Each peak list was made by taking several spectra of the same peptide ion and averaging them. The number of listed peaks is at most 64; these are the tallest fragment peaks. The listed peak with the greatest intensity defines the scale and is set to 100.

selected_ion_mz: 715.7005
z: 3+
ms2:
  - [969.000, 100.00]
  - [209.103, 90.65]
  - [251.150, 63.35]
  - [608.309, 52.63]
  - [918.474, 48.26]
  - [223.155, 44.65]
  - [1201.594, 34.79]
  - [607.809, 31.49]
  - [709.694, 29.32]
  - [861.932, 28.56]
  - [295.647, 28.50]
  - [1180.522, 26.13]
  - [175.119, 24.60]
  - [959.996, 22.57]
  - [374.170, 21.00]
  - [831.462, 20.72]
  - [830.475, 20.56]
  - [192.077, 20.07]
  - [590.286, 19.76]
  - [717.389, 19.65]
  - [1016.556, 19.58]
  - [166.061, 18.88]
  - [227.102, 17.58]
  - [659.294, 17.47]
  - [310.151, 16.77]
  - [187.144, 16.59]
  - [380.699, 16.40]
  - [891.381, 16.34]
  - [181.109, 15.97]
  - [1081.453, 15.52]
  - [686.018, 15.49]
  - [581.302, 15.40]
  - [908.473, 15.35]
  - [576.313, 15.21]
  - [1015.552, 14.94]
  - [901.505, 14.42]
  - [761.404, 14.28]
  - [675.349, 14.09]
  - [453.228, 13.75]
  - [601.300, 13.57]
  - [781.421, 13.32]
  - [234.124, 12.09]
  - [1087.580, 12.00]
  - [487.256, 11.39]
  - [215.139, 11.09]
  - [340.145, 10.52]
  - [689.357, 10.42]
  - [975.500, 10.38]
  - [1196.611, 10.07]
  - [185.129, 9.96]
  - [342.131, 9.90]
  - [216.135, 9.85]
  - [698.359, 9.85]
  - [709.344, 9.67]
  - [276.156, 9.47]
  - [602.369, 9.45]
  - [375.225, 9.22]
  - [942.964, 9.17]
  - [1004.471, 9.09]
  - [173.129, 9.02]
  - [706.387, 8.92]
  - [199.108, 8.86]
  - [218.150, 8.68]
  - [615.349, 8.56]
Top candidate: AHTIGTRPDNGMLSLGVSYR 90%
Modifications: none
Molecular formula: C91H149N29O29S
Calculated monoisotopic mass: 2144.0797 Da
Matched intensity: 32%
Cleavages seen: 7 of 19
Protein match: Outer membrane protein A (ompA, P0A910)
Position in protein: 171-190
Order not fixed by the main ion series: A1-H2, G5-T6, R7-D9, N10-L13, S14-Y19
Interpreted peaks: y18++ at 969.000 | b2+ at 209.103 | y17++ at 918.474 | parent-H2O+++ at 709.694 | y16++ at 861.932 | y1+ at 175.119 | y18-H2O++ at 959.996 | b3+ at 310.151 | a2+ at 181.109 | b6+ at 581.302 | y7+ at 781.421 | y11+ at 1196.611

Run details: Material from Escherichia coli was analysed. These are HCD spectra.